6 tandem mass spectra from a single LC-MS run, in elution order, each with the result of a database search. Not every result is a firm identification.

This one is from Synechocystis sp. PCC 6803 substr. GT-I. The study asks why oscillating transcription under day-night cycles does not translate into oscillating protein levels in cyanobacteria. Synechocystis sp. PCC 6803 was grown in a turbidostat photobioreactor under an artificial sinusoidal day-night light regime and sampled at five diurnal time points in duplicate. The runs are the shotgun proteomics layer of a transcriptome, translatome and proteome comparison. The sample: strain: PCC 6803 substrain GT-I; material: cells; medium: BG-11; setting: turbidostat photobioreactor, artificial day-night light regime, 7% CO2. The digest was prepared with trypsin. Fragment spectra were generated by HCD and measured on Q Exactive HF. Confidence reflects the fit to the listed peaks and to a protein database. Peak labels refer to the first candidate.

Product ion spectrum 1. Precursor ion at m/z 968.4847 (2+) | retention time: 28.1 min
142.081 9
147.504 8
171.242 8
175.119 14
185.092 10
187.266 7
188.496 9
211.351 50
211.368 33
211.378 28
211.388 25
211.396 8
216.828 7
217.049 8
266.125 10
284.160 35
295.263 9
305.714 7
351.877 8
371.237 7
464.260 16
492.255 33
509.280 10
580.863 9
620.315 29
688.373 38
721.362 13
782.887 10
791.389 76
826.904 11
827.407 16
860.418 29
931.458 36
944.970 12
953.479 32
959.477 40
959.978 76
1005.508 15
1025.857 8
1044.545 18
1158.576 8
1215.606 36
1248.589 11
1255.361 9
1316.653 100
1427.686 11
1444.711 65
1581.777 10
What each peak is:
m/z 175.119: y1
m/z 185.092: b2
m/z 266.125: int. HQ
m/z 284.160: b3
m/z 464.260: a5
m/z 492.255: b5
m/z 620.315: b6
m/z 688.373: y6
m/z 721.362: b7
m/z 791.389: y15(2+)
m/z 826.904: y16(2+)
m/z 827.407: y16(2+) iso1
m/z 860.418: y8
m/z 931.458: y9
m/z 959.477: p-H2O(2+)
m/z 959.978: p-NH3(2+)
m/z 1005.508: b10
m/z 1044.545: y10
m/z 1158.576: y11
m/z 1215.606: y12
m/z 1248.589: b13
m/z 1316.653: y13
m/z 1427.686: y14-NH3
m/z 1444.711: y14
m/z 1581.777: y15
Shortlist:
1) [Delta:H(2)C(2)]-SAVAHQTGNLAGDSANQLR	0.60

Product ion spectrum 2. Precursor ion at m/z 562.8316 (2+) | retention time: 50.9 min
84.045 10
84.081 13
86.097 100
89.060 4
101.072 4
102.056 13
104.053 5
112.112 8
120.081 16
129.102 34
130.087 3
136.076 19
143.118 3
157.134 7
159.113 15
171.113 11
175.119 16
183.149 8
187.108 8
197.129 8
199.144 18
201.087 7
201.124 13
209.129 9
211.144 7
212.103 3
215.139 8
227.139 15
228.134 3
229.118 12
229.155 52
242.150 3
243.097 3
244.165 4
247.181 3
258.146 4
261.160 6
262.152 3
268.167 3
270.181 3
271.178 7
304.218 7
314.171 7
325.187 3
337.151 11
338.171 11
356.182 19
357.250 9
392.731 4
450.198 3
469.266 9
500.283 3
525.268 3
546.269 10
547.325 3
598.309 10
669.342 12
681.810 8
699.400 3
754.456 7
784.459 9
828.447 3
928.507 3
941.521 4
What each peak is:
m/z 84.045: immonium E-H2O
m/z 84.081: immonium K-NH3
m/z 86.097: immonium L/I
m/z 102.056: immonium E
m/z 112.112: a1
m/z 143.118: int. AV-CO
m/z 171.113: int. AV
m/z 199.144: a2
m/z 201.087: int. EA
m/z 209.129: b2-H2O
m/z 211.144: y2-H2O
m/z 227.139: b2
m/z 229.155: y2
m/z 314.171: int. LEA
m/z 338.171: b3-H2O
m/z 356.182: b3
m/z 357.250: y3
m/z 469.266: b4
m/z 598.309: b5
m/z 669.342: b6
Shortlist:
1) [Delta:H(2)C(2)]-LSELEAVKPI	0.90

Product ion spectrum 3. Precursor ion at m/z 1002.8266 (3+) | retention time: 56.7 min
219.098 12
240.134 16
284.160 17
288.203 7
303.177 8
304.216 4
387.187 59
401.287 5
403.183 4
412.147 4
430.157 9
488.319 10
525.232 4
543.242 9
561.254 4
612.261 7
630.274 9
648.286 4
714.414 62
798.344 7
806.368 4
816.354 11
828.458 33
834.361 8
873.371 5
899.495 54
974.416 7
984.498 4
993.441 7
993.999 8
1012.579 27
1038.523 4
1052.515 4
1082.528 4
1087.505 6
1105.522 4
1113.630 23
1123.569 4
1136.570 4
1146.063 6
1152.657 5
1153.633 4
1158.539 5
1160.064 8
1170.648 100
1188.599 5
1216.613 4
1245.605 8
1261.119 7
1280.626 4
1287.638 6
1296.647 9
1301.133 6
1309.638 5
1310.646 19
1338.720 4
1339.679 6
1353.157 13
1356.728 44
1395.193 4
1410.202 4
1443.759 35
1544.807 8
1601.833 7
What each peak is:
m/z 219.098: y2
m/z 284.160: b3-H2O
m/z 387.187: y4
m/z 1123.569: y21(2+)
m/z 1245.605: y23(2+)
m/z 1261.119: b23(2+)
m/z 1301.133: y24-NH3(2+)
m/z 1309.638: y24(2+)
m/z 1310.646: b24(2+)
m/z 1353.157: y25(2+)
m/z 1544.807: y15-NH3
Shortlist:
1) TSLSQDEES[Formyl]QLQAVLDRHGLLDGVPAAE	0.30

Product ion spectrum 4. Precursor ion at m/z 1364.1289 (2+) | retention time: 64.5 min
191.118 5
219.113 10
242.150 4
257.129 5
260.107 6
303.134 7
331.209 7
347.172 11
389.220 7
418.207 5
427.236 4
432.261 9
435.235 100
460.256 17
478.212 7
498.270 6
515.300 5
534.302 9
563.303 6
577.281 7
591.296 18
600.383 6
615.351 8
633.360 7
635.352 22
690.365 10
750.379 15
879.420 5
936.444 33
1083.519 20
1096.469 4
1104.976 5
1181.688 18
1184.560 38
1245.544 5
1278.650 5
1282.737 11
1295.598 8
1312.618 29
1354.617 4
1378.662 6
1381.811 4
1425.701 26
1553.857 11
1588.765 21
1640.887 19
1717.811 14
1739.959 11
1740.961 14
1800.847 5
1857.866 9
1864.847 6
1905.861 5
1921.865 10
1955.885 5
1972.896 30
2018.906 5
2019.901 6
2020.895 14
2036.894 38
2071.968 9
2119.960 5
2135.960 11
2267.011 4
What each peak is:
m/z 191.118: a2
m/z 219.113: b2
m/z 242.150: int. LQ
m/z 389.220: b4
m/z 418.207: y3-NH3
m/z 432.261: a5
m/z 435.235: y3
m/z 460.256: b5
m/z 534.302: y4
m/z 635.352: y5
m/z 750.379: y6
m/z 879.420: y7
m/z 936.444: y8
m/z 1083.519: y9
m/z 1184.560: y10
m/z 1295.598: y11-NH3
m/z 1312.618: y11
m/z 1354.617: p-H2O(2+)
m/z 1425.701: y12
m/z 1588.765: y13
m/z 1717.811: y14
m/z 1905.861: y16
m/z 2020.895: y17
m/z 2119.960: y18
m/z 2267.011: y19
Shortlist:
1) AFIGAM[Oxidation]VN[Deamidated]GMEYLQTFGEDTVPYR selected as M+1	0.85

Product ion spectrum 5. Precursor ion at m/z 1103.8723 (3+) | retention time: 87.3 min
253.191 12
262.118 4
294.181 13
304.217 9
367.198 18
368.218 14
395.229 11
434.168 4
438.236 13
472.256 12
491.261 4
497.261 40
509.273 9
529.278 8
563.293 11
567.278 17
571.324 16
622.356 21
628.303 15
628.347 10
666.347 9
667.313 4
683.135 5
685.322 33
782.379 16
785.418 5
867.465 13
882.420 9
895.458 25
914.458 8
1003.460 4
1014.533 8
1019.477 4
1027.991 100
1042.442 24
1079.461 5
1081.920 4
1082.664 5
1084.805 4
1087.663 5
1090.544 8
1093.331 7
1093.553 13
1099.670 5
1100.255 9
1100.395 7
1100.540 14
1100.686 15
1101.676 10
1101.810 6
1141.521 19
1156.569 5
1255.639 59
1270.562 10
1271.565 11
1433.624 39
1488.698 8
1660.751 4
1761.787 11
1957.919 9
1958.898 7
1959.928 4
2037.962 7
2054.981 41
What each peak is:
m/z 253.191: b2
m/z 262.118: int. FN
m/z 294.181: int. VPP
m/z 367.198: y3
m/z 368.218: b3
m/z 395.229: int. PPVT
m/z 438.236: y4
m/z 472.256: int. PLFN
m/z 497.261: b4
m/z 509.273: int. PPVTN
m/z 567.278: y5
m/z 571.324: int. PLFNV
m/z 622.356: int. PPVTNI
m/z 628.303: b5
m/z 666.347: y6
m/z 667.313: b6-H2O
m/z 685.322: b6
m/z 782.379: b7
m/z 867.465: a8
m/z 882.420: y8
m/z 895.458: b8
m/z 1019.477: y18-NH3(2+)
m/z 1027.991: y18(2+)
m/z 1042.442: y9
m/z 1141.521: y10
m/z 1156.569: b10
m/z 1255.639: b11
m/z 1270.562: y11
m/z 1271.565: y11 iso1
m/z 1433.624: y12
m/z 1660.751: y14
m/z 1761.787: y15
m/z 1957.919: y17
m/z 2037.962: y18-NH3
m/z 2054.981: y18
Shortlist:
1) [Delta:H(2)C(2)]-ILDEMGPLFNVPPVTNIYEVC[Carbamidomethyl]SEVEAYGK	0.90

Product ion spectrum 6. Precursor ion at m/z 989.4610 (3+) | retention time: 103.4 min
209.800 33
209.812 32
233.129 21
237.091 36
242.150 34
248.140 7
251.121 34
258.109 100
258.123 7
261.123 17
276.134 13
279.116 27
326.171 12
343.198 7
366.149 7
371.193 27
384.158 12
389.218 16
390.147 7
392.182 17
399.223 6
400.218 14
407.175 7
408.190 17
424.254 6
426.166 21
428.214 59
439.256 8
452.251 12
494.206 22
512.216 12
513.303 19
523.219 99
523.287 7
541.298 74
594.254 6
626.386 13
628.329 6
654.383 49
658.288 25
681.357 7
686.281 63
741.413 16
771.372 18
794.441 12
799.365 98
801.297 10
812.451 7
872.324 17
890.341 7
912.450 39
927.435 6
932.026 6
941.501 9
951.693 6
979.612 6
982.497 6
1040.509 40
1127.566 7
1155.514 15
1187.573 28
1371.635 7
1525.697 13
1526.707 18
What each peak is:
m/z 237.091: y2
m/z 242.150: int. ALG
m/z 258.109: b3
m/z 343.198: a4
m/z 366.149: y3-H2O
m/z 371.193: b4
m/z 384.158: y3
m/z 389.218: int. IQF
m/z 392.182: int. DYI
m/z 400.218: a5
m/z 407.175: int. QFM
m/z 408.190: int. PYF
m/z 426.166: int. YFD
m/z 428.214: b5
m/z 494.206: y4-H2O
m/z 512.216: y4
m/z 513.303: a6
m/z 523.219: int. PYFD
m/z 523.287: b6-H2O
m/z 541.298: b6
m/z 626.386: a7
m/z 654.383: b7
m/z 686.281: int. PYFDY
m/z 741.413: b8
m/z 794.441: b9-H2O
m/z 799.365: int. PYFDYI
m/z 812.451: b9
m/z 927.435: y25(3+)
m/z 941.501: b10
m/z 1127.566: b12
m/z 1371.635: b14
m/z 1525.697: b16-H2O
m/z 1526.707: b16-H2O iso1
Shortlist:
1) DAALGLLSAEDAN[Deamidated]ETAPYFDYIIQFMS	0.95